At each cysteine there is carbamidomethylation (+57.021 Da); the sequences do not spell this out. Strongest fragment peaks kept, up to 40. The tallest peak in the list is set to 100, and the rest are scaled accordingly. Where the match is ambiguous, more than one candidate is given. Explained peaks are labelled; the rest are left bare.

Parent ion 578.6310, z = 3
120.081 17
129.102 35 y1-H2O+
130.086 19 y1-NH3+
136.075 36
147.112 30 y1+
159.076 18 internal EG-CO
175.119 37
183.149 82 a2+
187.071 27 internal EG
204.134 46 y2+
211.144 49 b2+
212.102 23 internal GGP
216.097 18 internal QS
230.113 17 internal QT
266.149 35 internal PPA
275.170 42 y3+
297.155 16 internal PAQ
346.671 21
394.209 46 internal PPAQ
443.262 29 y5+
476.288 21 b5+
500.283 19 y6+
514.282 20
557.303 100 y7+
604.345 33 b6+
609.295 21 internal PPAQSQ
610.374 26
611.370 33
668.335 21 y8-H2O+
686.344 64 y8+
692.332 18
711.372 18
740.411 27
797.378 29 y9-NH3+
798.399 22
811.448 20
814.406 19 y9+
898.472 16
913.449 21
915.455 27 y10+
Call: PLPPAQSQTQEGGPAAGK
Confidence in the match: 0.99
Formula: C74H120N22O26
Theoretical neutral mass: 1732.8744 Da
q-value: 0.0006
Protein match: Microtubule-associated protein 6 (Map6, Q7TSJ2)
Protein's organism: Mus musculus
Neutral mass: 1732.871 Da
Residues whose order the peaks leave open: P1-L2, P3-A5, S7-Q8, P14-A15

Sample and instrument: The sample material stems from Mus musculus. Cleaved with trypsin. Fragment spectra were generated by HCD and measured on Q Exactive Plus.